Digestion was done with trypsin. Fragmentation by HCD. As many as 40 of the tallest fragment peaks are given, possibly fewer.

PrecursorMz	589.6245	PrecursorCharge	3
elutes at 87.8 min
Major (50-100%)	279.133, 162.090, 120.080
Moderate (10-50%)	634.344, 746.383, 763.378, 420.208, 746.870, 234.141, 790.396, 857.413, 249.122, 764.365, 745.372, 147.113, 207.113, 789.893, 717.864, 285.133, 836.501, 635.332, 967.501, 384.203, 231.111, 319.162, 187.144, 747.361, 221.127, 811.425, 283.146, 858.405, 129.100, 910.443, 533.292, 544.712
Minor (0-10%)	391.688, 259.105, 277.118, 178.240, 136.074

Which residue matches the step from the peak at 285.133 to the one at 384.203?
gap=99.070; residue=valine (V); residue mass=99.068

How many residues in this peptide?
Peptide length = 16 residues.

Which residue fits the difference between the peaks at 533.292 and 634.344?
The match is threonine (T): gap 101.052, residue mass 101.048.

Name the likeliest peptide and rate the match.
FHVLSDTGFETLTGDK 0.99

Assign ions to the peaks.
F immonium (120.08), y1-H2O (129.10), y1 (147.11), b2 (285.13), y3 (319.16), b3 (384.20), b7-H2O++ (391.69), y4 (420.21), y5 (533.29), y6 (634.34), y7-H2O (745.37), y7 (763.38), b8 (857.41), y8 (910.44)

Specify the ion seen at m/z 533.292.
What appears at m/z 533.292 is y5, namely the last 5 residues (LTGDK), charge 1+.